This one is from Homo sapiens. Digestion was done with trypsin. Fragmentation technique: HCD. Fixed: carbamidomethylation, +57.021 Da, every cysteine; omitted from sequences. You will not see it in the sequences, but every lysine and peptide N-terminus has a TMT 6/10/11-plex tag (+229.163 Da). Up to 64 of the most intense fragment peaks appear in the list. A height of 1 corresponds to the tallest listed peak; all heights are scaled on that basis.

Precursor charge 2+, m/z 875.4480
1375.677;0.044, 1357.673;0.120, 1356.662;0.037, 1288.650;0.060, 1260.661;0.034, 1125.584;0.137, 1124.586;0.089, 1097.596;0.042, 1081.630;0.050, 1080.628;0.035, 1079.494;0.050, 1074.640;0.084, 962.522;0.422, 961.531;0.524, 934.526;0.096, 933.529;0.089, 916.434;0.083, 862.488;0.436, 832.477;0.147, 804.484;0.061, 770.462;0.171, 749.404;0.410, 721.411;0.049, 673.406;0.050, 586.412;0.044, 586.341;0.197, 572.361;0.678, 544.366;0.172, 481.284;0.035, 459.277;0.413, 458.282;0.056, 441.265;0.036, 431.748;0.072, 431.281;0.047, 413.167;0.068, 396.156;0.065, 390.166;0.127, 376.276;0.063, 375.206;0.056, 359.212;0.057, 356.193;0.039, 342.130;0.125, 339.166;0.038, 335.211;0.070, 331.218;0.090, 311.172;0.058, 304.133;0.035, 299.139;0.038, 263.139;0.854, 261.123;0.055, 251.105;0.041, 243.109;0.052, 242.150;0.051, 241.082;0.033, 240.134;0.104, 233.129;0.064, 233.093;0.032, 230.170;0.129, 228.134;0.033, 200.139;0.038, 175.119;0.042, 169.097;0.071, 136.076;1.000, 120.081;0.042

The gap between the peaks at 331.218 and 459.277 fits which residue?
Observed difference: 128.059. Matching residue: glutamine (Q). Residue mass: 128.059.

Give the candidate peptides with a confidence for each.
TQLPYEYYSLPF [0.99]

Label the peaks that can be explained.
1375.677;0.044 none, 1357.673;0.120 none, 1356.662;0.037 b9-H2O+, 1288.650;0.060 none, 1260.661;0.034 none, 1125.584;0.137 none, 1124.586;0.089 b7+, 1097.596;0.042 none, 1081.630;0.050 none, 1080.628;0.035 none, 1079.494;0.050 none, 1074.640;0.084 none, 962.522;0.422 none, 961.531;0.524 none, 934.526;0.096 none, 933.529;0.089 none, 916.434;0.083 none, 862.488;0.436 none, 832.477;0.147 b5+, 804.484;0.061 a5+, 770.462;0.171 none, 749.404;0.410 none, 721.411;0.049 none, 673.406;0.050 none, 586.412;0.044 none, 586.341;0.197 none, 572.361;0.678 b3+, 544.366;0.172 a3+, 481.284;0.035 none, 459.277;0.413 b2+, 458.282;0.056 none, 441.265;0.036 b2-H2O+, 431.748;0.072 none, 431.281;0.047 a2+, 413.167;0.068 none, 396.156;0.065 none, 390.166;0.127 PYE internal, 376.276;0.063 none, 375.206;0.056 none, 359.212;0.057 none, 356.193;0.039 none, 342.130;0.125 none, 339.166;0.038 none, 335.211;0.070 none, 331.218;0.090 b1+, 311.172;0.058 none, 304.133;0.035 none, 299.139;0.038 none, 263.139;0.854 y2+, 261.123;0.055 PY internal, 251.105;0.041 YS internal, 243.109;0.052 none, 242.150;0.051 QL internal, 241.082;0.033 none, 240.134;0.104 none, 233.129;0.064 PY-CO internal, 233.093;0.032 YS-H2O internal, 230.170;0.129 cleaved tag, 228.134;0.033 none, 200.139;0.038 none, 175.119;0.042 none, 169.097;0.071 none, 136.076;1.000 Imm-Y, 120.081;0.042 Imm-F